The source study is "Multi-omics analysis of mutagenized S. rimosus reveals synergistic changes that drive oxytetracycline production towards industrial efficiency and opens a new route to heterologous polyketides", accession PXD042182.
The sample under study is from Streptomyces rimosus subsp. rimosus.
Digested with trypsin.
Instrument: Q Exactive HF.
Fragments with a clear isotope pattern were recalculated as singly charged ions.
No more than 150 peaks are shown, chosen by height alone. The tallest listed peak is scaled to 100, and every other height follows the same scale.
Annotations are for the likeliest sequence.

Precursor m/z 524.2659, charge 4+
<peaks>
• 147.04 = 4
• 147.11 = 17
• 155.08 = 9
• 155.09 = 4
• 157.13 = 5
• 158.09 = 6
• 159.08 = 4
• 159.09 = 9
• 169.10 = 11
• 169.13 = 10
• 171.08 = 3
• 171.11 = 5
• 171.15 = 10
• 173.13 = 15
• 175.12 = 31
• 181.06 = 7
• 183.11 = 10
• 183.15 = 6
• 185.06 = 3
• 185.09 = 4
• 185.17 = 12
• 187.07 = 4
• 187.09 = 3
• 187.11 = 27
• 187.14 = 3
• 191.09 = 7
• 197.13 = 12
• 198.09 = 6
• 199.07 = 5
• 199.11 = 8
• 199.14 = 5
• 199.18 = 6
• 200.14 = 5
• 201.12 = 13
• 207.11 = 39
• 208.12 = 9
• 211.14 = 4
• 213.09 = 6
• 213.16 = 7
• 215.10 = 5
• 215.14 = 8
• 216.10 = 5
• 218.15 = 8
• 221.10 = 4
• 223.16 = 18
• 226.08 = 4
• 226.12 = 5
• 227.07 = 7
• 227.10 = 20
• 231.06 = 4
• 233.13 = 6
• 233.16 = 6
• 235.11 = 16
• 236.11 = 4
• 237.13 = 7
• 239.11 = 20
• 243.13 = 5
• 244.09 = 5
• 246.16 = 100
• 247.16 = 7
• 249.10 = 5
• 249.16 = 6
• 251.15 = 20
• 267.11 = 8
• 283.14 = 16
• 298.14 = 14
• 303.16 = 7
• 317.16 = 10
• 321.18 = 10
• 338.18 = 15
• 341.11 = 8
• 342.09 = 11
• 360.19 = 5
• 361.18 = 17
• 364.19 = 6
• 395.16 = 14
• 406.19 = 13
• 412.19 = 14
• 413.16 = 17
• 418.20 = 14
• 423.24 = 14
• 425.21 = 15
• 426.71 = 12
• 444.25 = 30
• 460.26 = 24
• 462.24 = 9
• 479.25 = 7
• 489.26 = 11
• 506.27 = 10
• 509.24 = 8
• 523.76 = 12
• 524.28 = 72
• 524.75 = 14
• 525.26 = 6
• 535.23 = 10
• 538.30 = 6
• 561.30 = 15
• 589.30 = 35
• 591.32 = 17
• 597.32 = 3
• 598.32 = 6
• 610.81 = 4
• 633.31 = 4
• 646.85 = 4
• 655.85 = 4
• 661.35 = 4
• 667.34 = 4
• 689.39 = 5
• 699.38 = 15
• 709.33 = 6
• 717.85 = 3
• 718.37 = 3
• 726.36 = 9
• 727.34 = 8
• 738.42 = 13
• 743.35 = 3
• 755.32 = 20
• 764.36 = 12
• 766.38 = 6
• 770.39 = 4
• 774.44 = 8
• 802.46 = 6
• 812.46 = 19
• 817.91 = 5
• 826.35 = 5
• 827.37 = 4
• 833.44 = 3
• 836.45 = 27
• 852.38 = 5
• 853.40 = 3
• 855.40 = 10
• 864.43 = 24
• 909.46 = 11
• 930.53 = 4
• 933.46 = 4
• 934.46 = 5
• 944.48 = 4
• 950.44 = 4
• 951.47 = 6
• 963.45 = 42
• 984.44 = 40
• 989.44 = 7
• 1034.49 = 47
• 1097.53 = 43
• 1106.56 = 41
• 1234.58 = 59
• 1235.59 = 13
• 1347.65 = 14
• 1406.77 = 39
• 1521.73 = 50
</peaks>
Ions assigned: 147.11 = y1; 218.15 = y2; 444.25 = y4; 591.32 = y5; 833.44 = y7; 633.31 = b6; 317.16 = b6++; 418.20 = b8++; 963.45 = b9; 1034.49 = b10; 200.14 = y2-H2O; 201.12 = y2-NH3; 944.48 = y8-NH3; 509.24 = b10-NH3++
Match: HSTAHVMAQAVQELFPEAK [highly likely]
Formula: C92H144N26O28S; Theoretical neutral mass: 2093.0364 Da; Cleavages seen: 9 of 18; From protein: Threonine--tRNA ligase (thrS1, A0ABY3ZA50); Residues: 73-91; Taxon: Streptomyces rimosus